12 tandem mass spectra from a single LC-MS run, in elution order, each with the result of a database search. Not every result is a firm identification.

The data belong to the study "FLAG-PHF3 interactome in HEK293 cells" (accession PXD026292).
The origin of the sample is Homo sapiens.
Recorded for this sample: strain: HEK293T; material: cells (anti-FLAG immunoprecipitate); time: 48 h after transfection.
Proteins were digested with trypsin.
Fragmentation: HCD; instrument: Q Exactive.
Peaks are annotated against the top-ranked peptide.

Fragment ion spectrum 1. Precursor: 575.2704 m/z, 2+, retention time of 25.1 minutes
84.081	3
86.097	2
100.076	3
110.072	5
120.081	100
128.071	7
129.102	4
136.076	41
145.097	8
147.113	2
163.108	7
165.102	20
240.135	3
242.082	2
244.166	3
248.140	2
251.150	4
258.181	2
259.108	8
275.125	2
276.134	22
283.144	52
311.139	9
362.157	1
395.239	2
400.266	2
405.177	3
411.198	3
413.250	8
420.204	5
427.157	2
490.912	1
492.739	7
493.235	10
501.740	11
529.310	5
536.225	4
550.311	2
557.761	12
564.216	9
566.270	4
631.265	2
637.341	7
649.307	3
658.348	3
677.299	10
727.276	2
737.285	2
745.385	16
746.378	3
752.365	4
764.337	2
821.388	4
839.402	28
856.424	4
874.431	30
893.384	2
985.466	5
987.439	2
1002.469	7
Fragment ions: {"84.081": "immonium K-17", "86.097": "immonium L/I", "110.072": "immonium H", "120.081": "immonium F", "129.102": "y1-18", "136.076": "immonium Y", "147.113": "y1", "283.144": "a2", "311.139": "b2", "395.239": "y3-18", "411.198": "y7-18(2+)", "413.250": "y3", "420.204": "y7(2+)", "427.157": "internal-SDSH", "501.740": "y8(2+)", "550.311": "y4", "566.270": "parent-18(2+)", "637.341": "y5", "737.285": "b6", "752.365": "y6", "821.388": "y7-18", "839.402": "y7", "1002.469": "y8"}
Match: FYSDSHH[Oxidation]LK
P(correct): 65%

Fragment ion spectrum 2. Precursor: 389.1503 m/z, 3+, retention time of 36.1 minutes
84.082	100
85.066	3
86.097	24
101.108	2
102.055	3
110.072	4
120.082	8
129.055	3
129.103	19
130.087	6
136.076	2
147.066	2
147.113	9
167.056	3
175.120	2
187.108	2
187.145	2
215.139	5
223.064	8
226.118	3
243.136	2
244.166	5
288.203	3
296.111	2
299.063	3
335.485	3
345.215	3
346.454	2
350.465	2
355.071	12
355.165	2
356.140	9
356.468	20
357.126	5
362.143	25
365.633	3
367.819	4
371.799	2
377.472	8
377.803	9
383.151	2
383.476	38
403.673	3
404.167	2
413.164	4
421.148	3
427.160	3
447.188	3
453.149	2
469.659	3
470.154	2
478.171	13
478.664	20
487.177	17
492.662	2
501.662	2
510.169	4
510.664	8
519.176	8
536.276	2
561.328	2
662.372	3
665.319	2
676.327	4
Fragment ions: -
Match: no reliable match

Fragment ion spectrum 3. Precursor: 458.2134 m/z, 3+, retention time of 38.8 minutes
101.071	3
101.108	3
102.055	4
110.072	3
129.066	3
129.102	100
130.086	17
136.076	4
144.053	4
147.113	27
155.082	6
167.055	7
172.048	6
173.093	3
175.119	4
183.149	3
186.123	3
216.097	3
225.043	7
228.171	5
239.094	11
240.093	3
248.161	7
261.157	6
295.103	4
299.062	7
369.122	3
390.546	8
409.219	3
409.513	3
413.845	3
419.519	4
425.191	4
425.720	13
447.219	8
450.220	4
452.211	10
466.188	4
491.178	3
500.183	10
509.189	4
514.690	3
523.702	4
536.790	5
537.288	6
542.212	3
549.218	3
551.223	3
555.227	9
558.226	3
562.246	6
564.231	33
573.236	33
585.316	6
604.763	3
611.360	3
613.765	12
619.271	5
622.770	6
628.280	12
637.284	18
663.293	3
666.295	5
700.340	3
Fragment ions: {"101.108": "immonium K", "102.055": "immonium E", "129.102": "y1-18", "130.086": "y1-17", "147.113": "y1", "173.093": "y3-18(2+)", "228.171": "b2", "425.191": "y11(3+)", "447.219": "y8(2+)", "450.220": "y4", "452.211": "parent-18(3+)", "523.702": "y9(2+)", "564.231": "y10-18(2+)", "573.236": "y10(2+)", "604.763": "b11-18(2+)", "613.765": "b11(2+)", "628.280": "y11-18(2+)", "637.284": "y11(2+)", "666.295": "y6"}
Match: VKVDNISESTDK with a calcium ion in place of two protons (+37.947 Da) (unlocalised)
P(correct): 90%

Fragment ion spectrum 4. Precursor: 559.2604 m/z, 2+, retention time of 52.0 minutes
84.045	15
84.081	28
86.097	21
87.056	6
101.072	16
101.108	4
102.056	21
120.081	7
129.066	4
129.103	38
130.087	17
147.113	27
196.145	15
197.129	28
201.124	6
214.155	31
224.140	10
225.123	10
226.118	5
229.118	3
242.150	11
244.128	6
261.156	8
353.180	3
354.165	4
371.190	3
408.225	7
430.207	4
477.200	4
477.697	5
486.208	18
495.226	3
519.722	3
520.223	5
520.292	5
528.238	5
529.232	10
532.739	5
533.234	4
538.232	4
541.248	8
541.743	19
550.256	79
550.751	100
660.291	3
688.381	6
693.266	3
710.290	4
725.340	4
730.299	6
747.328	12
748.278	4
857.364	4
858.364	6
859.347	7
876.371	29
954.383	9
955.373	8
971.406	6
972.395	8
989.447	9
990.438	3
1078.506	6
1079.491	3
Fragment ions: {"84.045": "immonium E-18", "84.081": "immonium K-17", "86.097": "immonium L/I", "87.056": "immonium N", "101.072": "a1", "101.108": "immonium K", "102.056": "immonium E", "120.081": "immonium F", "129.103": "y1-18", "130.087": "y1-17", "147.113": "y1", "214.155": "a2", "224.140": "b2-18", "225.123": "b2-17", "242.150": "b2", "244.128": "y2-17", "261.156": "y2", "353.180": "b3-18", "354.165": "b3-17", "371.190": "b3", "408.225": "y3", "495.226": "y8(2+)", "550.256": "parent-18(2+)", "550.751": "parent-17(2+)", "660.291": "y5", "693.266": "b6-17", "710.290": "b6", "730.299": "y6-17", "747.328": "y6", "857.364": "b7", "858.364": "y7-18", "859.347": "y7-17", "876.371": "y7", "954.383": "b8-17", "971.406": "b8", "989.447": "y8"}
Match: QLESTEFNK and a sodium ion in place of a proton (+21.982 Da), position not fixed by the fragments
P(correct): 90%

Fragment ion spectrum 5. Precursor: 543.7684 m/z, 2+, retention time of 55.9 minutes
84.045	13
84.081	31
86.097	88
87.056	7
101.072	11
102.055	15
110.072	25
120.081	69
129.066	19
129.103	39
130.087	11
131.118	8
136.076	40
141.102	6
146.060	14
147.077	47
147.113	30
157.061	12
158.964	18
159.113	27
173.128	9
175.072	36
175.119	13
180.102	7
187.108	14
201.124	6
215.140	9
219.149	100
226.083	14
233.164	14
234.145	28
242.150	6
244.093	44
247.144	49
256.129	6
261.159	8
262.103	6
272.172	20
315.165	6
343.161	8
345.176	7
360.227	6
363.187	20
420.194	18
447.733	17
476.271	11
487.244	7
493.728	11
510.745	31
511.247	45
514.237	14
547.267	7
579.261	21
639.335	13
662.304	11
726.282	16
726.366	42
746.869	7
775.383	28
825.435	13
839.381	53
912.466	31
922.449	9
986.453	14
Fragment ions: {"84.045": "immonium E-18", "84.081": "immonium K-17", "86.097": "immonium L/I", "102.055": "immonium E", "129.103": "y1-18", "130.087": "y1-17", "136.076": "immonium Y", "147.077": "a2", "147.113": "y1", "157.061": "b2-18", "175.072": "b2", "234.145": "y2", "244.093": "b3-18", "262.103": "b3", "343.161": "b4-18", "345.176": "y3-18", "363.187": "y3", "447.733": "y8-18(2+)", "476.271": "y4", "639.335": "y5", "726.366": "y6", "825.435": "y7", "912.466": "y8"}
Match: SSSVSYLESK
P(correct): 99%
Formula: C46H75N11O19 | Calculated monoisotopic mass: 1085.5241 Da | Error: -1.7 ppm

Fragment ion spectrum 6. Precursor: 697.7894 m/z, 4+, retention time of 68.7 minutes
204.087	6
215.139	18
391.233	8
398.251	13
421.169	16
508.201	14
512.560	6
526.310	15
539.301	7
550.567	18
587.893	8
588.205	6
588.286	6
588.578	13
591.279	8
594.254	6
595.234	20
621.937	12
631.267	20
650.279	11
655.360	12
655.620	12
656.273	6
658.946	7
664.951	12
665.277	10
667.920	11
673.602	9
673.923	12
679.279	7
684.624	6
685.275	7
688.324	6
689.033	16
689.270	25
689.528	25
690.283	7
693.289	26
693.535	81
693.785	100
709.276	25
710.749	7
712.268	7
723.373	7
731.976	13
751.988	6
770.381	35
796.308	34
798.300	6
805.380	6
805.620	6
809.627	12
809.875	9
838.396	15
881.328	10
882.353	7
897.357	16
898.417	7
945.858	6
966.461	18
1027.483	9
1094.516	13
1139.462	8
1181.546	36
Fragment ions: {"398.251": "b3", "421.169": "y3", "508.201": "y4", "526.310": "b4", "595.234": "y5", "693.289": "parent-18(4+)", "693.535": "parent-17(4+)", "693.785": "parent-17(4+) iso1", "709.276": "y6", "710.749": "y12(2+)", "770.381": "b6", "796.308": "y7", "881.328": "y15(2+)", "897.357": "y8", "945.858": "y16(2+)", "1027.483": "b8", "1139.462": "y10"}
Match: RQLQEDQENNLQDNQTSNSSPC[Methylthio]R with a calcium ion in place of two protons (+37.947 Da); the site is not settled
P(correct): 90%

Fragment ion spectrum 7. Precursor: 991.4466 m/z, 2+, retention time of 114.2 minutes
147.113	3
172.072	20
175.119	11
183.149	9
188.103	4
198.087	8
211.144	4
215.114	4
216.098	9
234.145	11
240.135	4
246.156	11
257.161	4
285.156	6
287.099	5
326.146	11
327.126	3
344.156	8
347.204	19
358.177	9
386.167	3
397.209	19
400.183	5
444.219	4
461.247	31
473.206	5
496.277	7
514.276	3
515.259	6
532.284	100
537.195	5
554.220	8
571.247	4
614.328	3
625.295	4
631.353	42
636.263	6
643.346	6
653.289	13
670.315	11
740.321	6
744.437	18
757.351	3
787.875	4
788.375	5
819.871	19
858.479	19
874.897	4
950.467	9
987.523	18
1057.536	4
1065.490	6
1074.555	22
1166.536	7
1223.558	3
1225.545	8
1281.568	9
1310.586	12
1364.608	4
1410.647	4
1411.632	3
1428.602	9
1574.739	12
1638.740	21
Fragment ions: {"172.072": "b2", "175.119": "y1", "188.103": "internal-NT-28", "198.087": "internal-NT-18", "216.098": "internal-NT", "246.156": "y2", "257.161": "a3", "285.156": "b3", "287.099": "internal-DGN", "347.204": "y3", "386.167": "internal-DGNV", "400.183": "b4", "444.219": "y4-17", "461.247": "y4", "514.276": "y5-18", "515.259": "y5-17", "532.284": "y5", "554.220": "b6-17", "571.247": "b6", "614.328": "y6-17", "631.353": "y6", "653.289": "b7-17", "670.315": "b7", "740.321": "b8-17", "744.437": "y7", "757.351": "b8", "858.479": "y8", "987.523": "y9", "1057.536": "y10-17", "1074.555": "y10", "1225.545": "y11"}
Match: GNIDGNVSC[Trioxidation]SENLVANTAR
P(correct): 90%
Formula: C76H128N26O34S | Calculated monoisotopic mass: 1980.8807 Da | Error: -1.0 ppm

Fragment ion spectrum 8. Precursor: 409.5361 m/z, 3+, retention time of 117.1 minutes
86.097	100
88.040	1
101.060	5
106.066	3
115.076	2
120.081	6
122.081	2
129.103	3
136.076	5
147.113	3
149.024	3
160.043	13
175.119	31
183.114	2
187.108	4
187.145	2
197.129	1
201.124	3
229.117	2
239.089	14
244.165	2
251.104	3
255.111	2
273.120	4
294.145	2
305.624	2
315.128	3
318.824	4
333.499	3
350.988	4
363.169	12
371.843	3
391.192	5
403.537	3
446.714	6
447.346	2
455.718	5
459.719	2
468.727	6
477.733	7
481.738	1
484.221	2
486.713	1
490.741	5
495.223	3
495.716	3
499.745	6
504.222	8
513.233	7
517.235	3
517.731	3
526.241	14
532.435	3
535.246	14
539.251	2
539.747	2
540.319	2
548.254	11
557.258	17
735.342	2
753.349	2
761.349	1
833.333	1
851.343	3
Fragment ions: -
Match: unidentified

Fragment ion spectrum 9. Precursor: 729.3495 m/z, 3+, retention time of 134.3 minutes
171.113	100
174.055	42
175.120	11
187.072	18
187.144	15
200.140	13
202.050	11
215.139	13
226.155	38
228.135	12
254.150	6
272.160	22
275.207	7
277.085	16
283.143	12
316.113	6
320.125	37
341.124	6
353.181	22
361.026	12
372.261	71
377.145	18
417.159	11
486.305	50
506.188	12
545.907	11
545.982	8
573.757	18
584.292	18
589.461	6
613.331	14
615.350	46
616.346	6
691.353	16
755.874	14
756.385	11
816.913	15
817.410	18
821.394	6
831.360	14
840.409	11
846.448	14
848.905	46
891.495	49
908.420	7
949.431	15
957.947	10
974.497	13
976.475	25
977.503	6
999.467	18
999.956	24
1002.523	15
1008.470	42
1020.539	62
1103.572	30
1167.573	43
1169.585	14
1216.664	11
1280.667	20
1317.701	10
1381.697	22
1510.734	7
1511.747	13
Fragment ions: {"171.113": "b2", "187.072": "internal-GE", "187.144": "internal-IT-28", "215.139": "internal-IT", "226.155": "internal-PK", "254.150": "b3-18", "272.160": "b3", "275.207": "y2", "277.085": "internal-M[Oxidation]E", "316.113": "internal-GEE", "320.125": "internal-TW[Dioxidation]", "372.261": "y3", "377.145": "internal-TW[Dioxidation]G", "417.159": "internal-GEET", "486.305": "y4", "506.188": "internal-TW[Dioxidation]GE", "584.292": "y9(2+)", "615.350": "y5", "691.353": "y11(2+)", "755.874": "y12(2+)", "816.913": "y14-64(2+)", "817.410": "y14-64(2+) iso1", "840.409": "y14-17(2+)", "848.905": "y14(2+)", "891.495": "y7", "949.431": "y15-17(2+)", "957.947": "y15(2+)", "976.475": "y16-64(2+)", "999.467": "y16-18(2+)", "999.956": "y16-17(2+)", "1002.523": "y8-18", "1008.470": "y16(2+)", "1020.539": "y8", "1103.572": "y9-64", "1167.573": "y9", "1216.664": "y10-64", "1280.667": "y10", "1317.701": "y11-64", "1381.697": "y11", "1510.734": "y12"}
Match: GITW[Dioxidation]GEETLM[Oxidation]EYLENPKK
P(correct): 90%
Formula: C96H148N22O34S | Calculated monoisotopic mass: 2185.0249 Da | Error: +0.8 ppm

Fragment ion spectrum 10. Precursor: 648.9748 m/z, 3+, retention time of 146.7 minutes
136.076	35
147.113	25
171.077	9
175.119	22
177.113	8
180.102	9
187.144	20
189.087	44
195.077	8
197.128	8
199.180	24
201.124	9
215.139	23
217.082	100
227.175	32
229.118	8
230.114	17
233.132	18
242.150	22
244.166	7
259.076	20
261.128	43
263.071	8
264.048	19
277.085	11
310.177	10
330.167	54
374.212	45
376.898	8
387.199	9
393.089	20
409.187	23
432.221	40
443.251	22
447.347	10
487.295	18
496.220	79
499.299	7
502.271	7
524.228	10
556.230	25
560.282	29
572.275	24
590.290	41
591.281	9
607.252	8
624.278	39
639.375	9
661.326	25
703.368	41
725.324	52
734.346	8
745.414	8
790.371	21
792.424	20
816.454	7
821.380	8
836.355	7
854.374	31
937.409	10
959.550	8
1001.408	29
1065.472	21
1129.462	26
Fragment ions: {"175.119": "y1", "189.087": "a2", "217.082": "b2", "330.167": "b3", "409.187": "y3", "432.221": "y4-64", "443.251": "b4", "496.220": "y4", "560.282": "y5-64", "607.252": "y5-17", "624.278": "y5", "661.326": "y6-64", "725.324": "y6", "790.371": "y7-64", "836.355": "y7-18", "854.374": "y7"}
Match: SELLMIIQM[Dioxidation]ETQSSM[Oxidation]R
P(correct): 90%
Formula: C78H137N21O30S3 | Calculated monoisotopic mass: 1943.9002 Da | Error: +1.2 ppm

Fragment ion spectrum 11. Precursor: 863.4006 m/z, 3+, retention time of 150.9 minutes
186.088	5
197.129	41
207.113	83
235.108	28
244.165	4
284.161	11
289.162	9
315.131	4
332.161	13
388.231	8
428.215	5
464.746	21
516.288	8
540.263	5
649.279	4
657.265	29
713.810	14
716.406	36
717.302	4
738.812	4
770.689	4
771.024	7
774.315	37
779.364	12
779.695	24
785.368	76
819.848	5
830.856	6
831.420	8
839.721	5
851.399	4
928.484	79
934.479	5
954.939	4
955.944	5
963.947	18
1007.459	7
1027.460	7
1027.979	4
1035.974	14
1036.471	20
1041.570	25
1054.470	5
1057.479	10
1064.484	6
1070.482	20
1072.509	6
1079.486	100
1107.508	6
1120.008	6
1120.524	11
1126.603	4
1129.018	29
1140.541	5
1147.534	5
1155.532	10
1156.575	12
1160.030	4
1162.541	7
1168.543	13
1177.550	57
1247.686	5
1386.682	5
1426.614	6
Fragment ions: {"197.129": "internal-PV", "207.113": "a2", "235.108": "b2", "284.161": "internal-PVS", "289.162": "y3", "332.161": "b3", "388.231": "y4", "428.215": "internal-PVSGS", "464.746": "y9(2+)", "516.288": "y5", "716.406": "y7", "785.368": "y22(3+)", "839.721": "y23(3+)", "928.484": "y9", "954.939": "y17-18(2+)", "963.947": "y17(2+)", "1007.459": "y18(2+)", "1027.460": "y19-17(2+)", "1035.974": "y19(2+)", "1036.471": "y19(2+) iso1", "1041.570": "y10", "1070.482": "y20-18(2+)", "1079.486": "y20(2+)", "1120.008": "y21-18(2+)", "1129.018": "y21(2+)", "1168.543": "y22-18(2+)", "1177.550": "y22(2+)", "1386.682": "y13"}
Match: AYPVSGSPEYLTEDLPDSIQVGGR + a calcium ion in place of two protons (+37.947 Da) (site open)
P(correct): 90%

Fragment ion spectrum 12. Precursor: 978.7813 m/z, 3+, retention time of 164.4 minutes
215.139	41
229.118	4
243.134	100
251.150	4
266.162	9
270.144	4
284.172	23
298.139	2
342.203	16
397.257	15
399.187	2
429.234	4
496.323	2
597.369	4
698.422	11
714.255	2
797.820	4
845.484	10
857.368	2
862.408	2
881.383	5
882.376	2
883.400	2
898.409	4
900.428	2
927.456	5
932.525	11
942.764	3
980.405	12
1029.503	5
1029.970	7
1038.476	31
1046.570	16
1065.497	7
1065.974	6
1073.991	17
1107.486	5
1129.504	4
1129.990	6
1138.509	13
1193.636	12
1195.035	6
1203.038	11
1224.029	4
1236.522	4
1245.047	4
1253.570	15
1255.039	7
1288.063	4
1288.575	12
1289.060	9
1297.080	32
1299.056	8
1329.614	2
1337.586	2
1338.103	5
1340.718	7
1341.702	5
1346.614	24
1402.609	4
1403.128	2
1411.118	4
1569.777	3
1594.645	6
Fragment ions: {"215.139": "a2", "229.118": "internal-EV", "243.134": "b2", "251.150": "internal-LH", "266.162": "y2-18", "284.172": "y2", "298.139": "internal-EAP", "342.203": "b3", "397.257": "y3", "429.234": "b4", "496.323": "y4", "597.369": "y5", "698.422": "y6", "845.484": "y7", "932.525": "y8", "1029.970": "y17-17(2+)", "1038.476": "y17(2+)", "1046.570": "y9", "1073.991": "y18(2+)", "1107.486": "b10", "1129.504": "y19-18(2+)", "1129.990": "y19-17(2+)", "1138.509": "y19(2+)", "1193.636": "y10", "1203.038": "y20(2+)", "1236.522": "b11", "1245.047": "y21-17(2+)", "1253.570": "y21(2+)", "1288.063": "y22-18(2+)", "1288.575": "y22-17(2+)", "1297.080": "y22(2+)", "1337.586": "y23-18(2+)", "1338.103": "y23-17(2+)", "1340.718": "y11", "1346.614": "y23(2+)", "1402.609": "y24-17(2+)", "1411.118": "y24(2+)", "1569.777": "y13", "1594.645": "b14"}
Match: IEVSTEEAPEEENDFFNSFTTVLHK + a sodium ion in place of a proton (+21.982 Da) (site open)
P(correct): 90%